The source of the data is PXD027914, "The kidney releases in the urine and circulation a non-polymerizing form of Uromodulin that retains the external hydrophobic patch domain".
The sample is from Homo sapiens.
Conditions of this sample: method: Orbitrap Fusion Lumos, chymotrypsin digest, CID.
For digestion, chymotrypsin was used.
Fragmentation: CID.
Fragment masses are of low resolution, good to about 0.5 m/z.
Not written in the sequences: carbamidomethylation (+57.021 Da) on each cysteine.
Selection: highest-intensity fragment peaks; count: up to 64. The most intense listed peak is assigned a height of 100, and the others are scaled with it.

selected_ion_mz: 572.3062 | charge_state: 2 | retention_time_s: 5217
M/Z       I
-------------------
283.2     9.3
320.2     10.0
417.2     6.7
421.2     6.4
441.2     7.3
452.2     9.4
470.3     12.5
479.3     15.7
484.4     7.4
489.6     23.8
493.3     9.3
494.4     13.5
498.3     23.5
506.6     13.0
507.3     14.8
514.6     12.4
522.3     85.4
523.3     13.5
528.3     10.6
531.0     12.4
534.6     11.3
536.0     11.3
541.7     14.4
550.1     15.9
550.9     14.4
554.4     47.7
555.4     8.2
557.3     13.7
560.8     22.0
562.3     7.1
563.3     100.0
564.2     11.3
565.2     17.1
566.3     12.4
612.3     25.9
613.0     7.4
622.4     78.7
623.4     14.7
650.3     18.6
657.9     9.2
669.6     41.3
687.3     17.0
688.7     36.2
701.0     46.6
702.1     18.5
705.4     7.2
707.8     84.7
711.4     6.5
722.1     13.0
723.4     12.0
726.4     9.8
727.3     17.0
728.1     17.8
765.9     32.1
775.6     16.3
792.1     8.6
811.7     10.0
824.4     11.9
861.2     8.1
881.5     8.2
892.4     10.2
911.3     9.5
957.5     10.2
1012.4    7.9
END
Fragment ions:
320.2  y3
421.2  y4
522.3  y5
650.3  y6
957.5  y9
494.4  b5
622.4  b6
723.4  b7
824.4  b8
881.5  b9
705.4  b7-H2O
563.3  prec-H2O^2
523.3  y5+i
623.4  b6+i
Suggested sequence: SVPPLQTTGPF - 0.99
Calculated monoisotopic mass: 1142.5972 Da
Explained intensity: 31%
Cleavages seen: 6 of 10
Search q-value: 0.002
Protein: Cubilin (CUBN, O60494)
Species: Homo sapiens
Order not shown by the fragments: S1-V2, P3-L5, P10-F11